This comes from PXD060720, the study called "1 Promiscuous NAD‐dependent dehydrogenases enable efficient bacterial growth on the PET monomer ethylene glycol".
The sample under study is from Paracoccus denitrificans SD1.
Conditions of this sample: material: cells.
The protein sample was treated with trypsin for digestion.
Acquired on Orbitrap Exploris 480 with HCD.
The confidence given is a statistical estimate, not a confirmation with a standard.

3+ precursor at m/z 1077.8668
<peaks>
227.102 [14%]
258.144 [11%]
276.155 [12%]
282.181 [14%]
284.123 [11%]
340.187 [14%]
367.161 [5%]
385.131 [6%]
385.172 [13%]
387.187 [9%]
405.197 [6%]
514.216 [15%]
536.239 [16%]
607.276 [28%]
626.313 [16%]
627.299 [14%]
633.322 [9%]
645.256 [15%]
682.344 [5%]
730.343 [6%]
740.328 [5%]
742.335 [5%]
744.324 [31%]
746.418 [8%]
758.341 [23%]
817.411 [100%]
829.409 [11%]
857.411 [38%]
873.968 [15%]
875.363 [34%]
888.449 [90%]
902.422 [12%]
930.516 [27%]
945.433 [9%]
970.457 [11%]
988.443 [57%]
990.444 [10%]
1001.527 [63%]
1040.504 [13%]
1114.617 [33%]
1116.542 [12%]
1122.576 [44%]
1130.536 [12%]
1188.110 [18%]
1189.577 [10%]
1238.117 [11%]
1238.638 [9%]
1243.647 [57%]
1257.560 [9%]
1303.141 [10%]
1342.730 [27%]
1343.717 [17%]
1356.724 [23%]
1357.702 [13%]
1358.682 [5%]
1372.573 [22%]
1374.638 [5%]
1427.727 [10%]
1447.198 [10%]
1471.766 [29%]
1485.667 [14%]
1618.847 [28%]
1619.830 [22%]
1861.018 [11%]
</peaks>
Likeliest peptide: LPEGTEMVMPGDN(deam)LKFEVELIAPIAMEEK
How sure: highly likely, 95%
Alternative assignments: none
Calculated monoisotopic mass: 3230.5801 Da
Intensity explained: 75%
Backbone bonds with an ion: 20 of 28
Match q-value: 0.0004
Neutral mass: 3230.579 Da
Interpreted peaks:
817.411 y7
888.449 y8
1001.527 y9
988.443 b9
1243.647 y11
1122.576 y20^2
857.411 b8
1114.617 y10
1471.766 y13
607.276 y5
1618.847 y14
1342.730 y12
930.516 y16^2
758.341 b7
1372.573 b13
1188.110 y21^2
626.313 internal PGDN(deam)LK
536.239 y4
873.968 y15^2
514.216 internal PEGTE
645.256 internal PEGTEM
627.299 b6
282.181 internal IAP
340.187 b3
227.102 internal PE
1485.667 b14
385.172 internal PEGT
276.155 y2
829.409 a8
258.144 y2-H2O
284.123 internal PEG
1303.141 y23^2
387.187 y3-H2O
945.433 b17^2
1257.560 b12
405.197 y3
730.343 a7
740.328 b7-H2O
1358.682 y24-H2O^2